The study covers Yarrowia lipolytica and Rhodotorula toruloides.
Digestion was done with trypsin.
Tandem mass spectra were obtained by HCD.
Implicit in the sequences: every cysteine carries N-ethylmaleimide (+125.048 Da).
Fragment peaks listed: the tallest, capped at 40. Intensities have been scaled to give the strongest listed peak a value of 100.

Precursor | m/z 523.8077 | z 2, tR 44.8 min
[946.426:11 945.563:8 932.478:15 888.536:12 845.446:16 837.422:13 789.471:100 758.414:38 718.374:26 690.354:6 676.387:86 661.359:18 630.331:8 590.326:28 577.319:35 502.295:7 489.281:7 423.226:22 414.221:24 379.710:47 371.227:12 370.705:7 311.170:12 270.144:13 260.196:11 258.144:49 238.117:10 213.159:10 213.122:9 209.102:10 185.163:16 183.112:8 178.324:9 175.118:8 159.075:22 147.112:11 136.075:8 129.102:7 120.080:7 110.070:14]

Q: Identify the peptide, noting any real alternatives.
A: TGVIVSTEIK
Posterior probability: 0.99

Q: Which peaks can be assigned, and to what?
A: y1-H2O = 129.10; y1 = 147.11; b2 = 159.08; internal-VI-CO = 185.16; internal-VI = 213.16; b3 = 258.14; y2 = 260.20; b4 = 371.23; y5 = 577.32; y6 = 676.39; y7 = 789.47; y8 = 888.54; y9 = 945.56

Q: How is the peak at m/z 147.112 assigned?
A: That peak, m/z 147.112, is y1: the last residue (K), charge 1+.

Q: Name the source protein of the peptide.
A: Salivary gland secretion 1 (FGENESH: predicted gene_14.135, A0A0K3CM42, Rhodotorula toruloides), residues 184 to 193 (not unique: other genes encoding it, 1).

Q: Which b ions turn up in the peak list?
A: b2, b3 and b4.

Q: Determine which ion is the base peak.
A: For m/z 789.471, the assignment is y7: the last 7 residues (IVSTEIK), charge 1+.